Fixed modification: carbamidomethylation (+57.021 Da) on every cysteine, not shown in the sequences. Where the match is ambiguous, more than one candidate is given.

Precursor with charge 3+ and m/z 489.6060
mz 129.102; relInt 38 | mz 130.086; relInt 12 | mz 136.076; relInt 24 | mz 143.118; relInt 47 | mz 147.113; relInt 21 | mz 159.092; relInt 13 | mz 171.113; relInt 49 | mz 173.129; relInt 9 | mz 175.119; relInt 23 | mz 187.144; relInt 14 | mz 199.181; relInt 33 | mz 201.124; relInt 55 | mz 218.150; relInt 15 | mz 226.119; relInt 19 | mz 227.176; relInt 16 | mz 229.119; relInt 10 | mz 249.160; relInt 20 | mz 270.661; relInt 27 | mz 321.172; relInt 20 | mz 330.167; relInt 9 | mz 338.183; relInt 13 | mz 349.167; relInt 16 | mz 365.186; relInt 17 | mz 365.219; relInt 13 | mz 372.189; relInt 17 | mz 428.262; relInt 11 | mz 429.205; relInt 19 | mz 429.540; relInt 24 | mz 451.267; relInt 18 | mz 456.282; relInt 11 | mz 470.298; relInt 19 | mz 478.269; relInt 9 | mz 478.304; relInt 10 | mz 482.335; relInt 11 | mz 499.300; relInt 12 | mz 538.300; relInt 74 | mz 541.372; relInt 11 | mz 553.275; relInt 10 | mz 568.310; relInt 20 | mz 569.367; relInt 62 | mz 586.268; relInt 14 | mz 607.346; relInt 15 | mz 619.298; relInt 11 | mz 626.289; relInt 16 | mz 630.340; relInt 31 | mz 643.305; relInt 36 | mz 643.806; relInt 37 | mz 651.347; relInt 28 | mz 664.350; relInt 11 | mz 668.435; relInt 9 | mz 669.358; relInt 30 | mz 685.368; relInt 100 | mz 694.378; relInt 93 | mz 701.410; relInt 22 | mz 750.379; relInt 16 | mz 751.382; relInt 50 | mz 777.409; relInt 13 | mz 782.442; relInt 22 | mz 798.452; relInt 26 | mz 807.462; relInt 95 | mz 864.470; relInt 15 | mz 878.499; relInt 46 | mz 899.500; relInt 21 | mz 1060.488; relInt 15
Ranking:
#1 AGKDPVTLFSLYR, 99%
Modifications: none | Chemical formula: C68H107N17O19 | Calculated mass: 1465.7929 Da | Precursor error: +2.2 ppm | Share of listed intensity explained: 26% | Backbone bonds with an ion: 8 of 12 | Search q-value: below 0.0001 | Precursor neutral mass: 1465.796 Da | Residues whose order the peaks leave open: A1-D4, P5-V6
Explained peaks: 685.368: y5, 538.300: y4, 669.358: b7, 651.347: b7-H2O, 798.452: y6, 136.076: imm. Y, 175.119: y1, 782.442: b8, 899.500: y7, 568.310: b6, 226.119: b5-H2O++, 451.267: y3, 372.189: b4, 338.183: y2
Probably co-isolated: VAISELFAK [z=2] - 147.113: y1, 171.113: b2, 218.150: y2, 365.219: y3, 478.304: y4, 607.346: y5, 694.378: y6, 807.462: y7, 878.499: y8

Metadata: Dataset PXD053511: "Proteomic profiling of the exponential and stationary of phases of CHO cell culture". Sample from Cricetulus griseus. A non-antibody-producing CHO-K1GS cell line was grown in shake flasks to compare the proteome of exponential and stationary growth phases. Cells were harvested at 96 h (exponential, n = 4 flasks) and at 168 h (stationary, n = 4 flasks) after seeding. Experimental condition: strain: CHO-K1GS (non-antibody producing); material: cell pellet; medium: CD FortiCHO with 4 mM L-glutamine; treatment: cycloheximide before harvest; dose: 100 µg/ml for 5 min; time: 96 h (exponential phase). The protease here was trypsin. Precursors were fragmented using HCD; instrument: Orbitrap Eclipse.